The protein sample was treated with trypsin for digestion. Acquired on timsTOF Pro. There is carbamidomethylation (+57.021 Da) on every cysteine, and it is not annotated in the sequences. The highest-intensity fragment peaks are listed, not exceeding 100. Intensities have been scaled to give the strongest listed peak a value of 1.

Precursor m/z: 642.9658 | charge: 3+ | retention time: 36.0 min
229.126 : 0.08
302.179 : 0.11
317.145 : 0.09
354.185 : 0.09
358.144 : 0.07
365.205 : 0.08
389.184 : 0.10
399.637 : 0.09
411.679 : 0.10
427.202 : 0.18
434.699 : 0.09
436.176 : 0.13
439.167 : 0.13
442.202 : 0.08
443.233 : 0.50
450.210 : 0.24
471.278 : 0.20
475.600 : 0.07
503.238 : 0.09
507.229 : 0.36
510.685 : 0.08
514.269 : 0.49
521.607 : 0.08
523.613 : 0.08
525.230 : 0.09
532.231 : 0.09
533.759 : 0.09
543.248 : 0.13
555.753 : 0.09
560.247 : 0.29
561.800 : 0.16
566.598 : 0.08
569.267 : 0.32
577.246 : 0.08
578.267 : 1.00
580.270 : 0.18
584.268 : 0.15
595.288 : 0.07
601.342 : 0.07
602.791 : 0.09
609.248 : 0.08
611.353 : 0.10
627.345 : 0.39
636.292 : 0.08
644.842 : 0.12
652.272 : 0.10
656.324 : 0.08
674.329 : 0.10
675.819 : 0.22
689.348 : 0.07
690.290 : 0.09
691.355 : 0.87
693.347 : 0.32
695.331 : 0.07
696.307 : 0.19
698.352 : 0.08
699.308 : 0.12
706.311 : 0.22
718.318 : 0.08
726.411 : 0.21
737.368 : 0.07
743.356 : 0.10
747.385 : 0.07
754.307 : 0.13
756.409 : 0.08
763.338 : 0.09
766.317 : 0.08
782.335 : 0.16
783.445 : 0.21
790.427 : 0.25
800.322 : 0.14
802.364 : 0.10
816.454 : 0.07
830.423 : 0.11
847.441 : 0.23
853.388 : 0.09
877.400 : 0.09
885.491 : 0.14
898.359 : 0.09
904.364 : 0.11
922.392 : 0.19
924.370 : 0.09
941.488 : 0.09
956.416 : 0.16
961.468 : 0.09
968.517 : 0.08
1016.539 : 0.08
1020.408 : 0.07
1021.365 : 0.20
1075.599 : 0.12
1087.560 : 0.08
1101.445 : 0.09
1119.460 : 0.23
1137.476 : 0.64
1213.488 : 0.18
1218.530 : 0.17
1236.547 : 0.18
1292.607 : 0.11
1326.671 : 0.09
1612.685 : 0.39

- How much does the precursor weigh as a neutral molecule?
  1925.876 Da; that is (m/z − 1.00728) times 3.

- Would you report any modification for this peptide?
  Yes, it has oxidation on M3 and oxidation on M18.

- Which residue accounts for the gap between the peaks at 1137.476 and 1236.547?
  The gap is 99.071, which matches valine (V), residue mass 99.068.

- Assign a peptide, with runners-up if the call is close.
  VYM(+15.99)QPASEGTGVIAGGAM(+15.99)R (prob. 99%)

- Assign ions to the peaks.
  y5-CH4SO (443.233); y4 (450.210); y5 (507.229); y6-CH4SO (514.269); y6 (578.267); y13-NH3 2+ (602.791); y7-NH3 (674.329); y7 (691.355); y15 2+ (695.331); b6 (706.311); y9-CH4SO (783.445); y8 (790.427); y9-NH3 (830.423); y9 (847.441); b8-H2O (904.364); b8 (922.392); b11-H2O (1119.460); b11 (1137.476); b12-H2O (1218.530); b12 (1236.547); y14 (1292.607)

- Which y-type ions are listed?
  y4, y5, y6, y7, y8, y9, y14 and y15.

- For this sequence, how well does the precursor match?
  The calculated m/z comes out at 642.9731, for an error of -11.4 ppm.

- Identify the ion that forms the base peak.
  The peak at m/z 578.267 comes from y6, that is, the last 6 residues (AGGAMR), charge 1+.